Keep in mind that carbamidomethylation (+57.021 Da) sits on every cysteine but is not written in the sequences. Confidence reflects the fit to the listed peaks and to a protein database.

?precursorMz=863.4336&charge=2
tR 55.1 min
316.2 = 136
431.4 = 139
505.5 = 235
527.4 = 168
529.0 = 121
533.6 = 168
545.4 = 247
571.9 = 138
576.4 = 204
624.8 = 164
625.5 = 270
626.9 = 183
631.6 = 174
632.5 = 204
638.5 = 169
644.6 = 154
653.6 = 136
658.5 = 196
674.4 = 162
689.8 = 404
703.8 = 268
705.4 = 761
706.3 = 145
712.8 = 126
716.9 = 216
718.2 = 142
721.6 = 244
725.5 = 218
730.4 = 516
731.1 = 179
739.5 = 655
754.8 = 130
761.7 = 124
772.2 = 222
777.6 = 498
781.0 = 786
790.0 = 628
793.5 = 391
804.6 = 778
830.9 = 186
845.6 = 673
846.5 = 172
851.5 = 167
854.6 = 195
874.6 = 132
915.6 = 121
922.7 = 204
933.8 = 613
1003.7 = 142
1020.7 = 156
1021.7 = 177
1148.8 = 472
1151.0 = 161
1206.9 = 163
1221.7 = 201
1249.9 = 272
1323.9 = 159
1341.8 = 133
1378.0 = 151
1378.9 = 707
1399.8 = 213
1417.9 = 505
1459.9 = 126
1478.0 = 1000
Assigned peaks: 793.5 y7; 922.7 y8 +E; 1021.7 y9 +V; 1221.7 y11 +AE; 1417.9 y13 +PV; 777.6 y14(2+) +K(+8); 505.5 b5; 576.4 b6 +A; 705.4 b7 +E; 804.6 b8 +V; 933.8 b9 +E; 1020.7 b10 +S; 1148.8 b11 +Q; 1249.9 b12 +T; 625.5 b12(2+); 1378.9 b13 +E; 1478.0 b14 +V; 790.0 b15(2+) +T; 915.6 b9-H2O; 1459.9 b14-H2O; 1003.7 b10-NH3 or y9-H2O; 854.6 precursor-H2O(2+); 706.3 b7 isotope
Proposed sequence: TAK(+8)PVAEVESQTEVTE
Assignment confidence: secure
Elemental formula: C66[13C]6H120N16[15N]2O30; Theoretical neutral mass: 1724.8560 Da; Precursor error: -1.9 ppm; Cleavages seen: 13 of 15; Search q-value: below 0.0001; Source protein: DNA-directed RNA polymerase subunit beta' (rpoC, P60284); Location: 1192-1207; Neutral mass: 1724.853 Da; Residues whose order the peaks leave open: T1-A2, P4-V5

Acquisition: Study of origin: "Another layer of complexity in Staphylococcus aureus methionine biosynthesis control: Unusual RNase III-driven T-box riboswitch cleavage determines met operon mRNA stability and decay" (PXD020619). The analysed material came from Staphylococcus aureus subsp. aureus str. Newman. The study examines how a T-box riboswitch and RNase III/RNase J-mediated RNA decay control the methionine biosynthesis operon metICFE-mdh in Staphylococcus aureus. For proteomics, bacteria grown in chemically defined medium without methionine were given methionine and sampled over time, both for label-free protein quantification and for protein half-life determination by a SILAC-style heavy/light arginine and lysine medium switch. Protease: trypsin. Fragmentation by CID. The fragment scans are low resolution (about ±0.5 m/z).